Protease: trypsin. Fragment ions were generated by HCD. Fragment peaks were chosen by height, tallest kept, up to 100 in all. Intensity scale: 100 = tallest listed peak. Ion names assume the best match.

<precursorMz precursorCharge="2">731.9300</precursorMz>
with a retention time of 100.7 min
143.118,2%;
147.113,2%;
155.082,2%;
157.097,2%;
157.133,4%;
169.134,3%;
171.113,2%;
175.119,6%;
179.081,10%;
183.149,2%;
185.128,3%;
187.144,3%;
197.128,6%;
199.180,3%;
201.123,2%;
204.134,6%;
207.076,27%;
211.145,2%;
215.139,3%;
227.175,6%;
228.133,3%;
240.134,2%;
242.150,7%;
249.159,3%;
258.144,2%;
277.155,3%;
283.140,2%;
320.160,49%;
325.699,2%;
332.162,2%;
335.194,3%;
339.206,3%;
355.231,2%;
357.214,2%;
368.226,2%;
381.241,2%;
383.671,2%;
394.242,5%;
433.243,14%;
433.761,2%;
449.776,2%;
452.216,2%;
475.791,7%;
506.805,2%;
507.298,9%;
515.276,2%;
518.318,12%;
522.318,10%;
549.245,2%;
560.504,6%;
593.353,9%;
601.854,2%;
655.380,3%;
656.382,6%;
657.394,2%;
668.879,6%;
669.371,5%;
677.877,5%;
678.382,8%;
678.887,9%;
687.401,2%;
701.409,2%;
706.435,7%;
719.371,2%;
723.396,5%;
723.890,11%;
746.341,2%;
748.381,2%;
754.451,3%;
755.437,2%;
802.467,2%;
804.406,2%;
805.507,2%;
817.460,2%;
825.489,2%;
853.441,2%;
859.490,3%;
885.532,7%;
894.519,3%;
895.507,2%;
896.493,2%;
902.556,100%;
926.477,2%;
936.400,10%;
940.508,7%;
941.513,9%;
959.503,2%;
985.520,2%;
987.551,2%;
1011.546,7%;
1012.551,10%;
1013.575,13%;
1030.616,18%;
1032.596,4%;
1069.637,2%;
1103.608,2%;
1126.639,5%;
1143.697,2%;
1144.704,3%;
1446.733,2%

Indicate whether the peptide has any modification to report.
Yes, it bears carbamylation on the N-terminus.

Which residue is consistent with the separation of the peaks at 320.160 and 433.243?
gap=113.083; residue=leucine or isoleucine (L/I); residue mass=113.084

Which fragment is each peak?
y1 +R	175.119
y4 +PLH	522.318
y5 +A	593.353
y6 +L	706.435
y7 +V	805.507
y8 +P	902.556
y9 +Q	1030.616
y10 +L	1143.697
b1 +[+43.0058]-Y	207.076
b2 +L	320.160
b3 +L	433.243
y8-NH3	885.532
y9-NH3++	507.298
a1	179.081
int LA-CO	157.133
int PV-CO	169.134
int PL-CO	183.149
int LA	185.128
int PV	197.128
int LL-CO	199.180
int PL	211.145
int LL	227.175
int LQ	242.150
int LLQ	355.231

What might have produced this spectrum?
1. [+43.0058]-YLLQPVLAPLHR (very high, 99%)

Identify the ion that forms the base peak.
The signal at m/z 902.556 corresponds to y8, namely the last 8 residues (PVLAPLHR), charge 1+.

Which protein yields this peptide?
Transport and Golgi organization protein 6 homolog (TANGO6, Q9C0B7), residues 415 to 426.

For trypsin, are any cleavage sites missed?
None.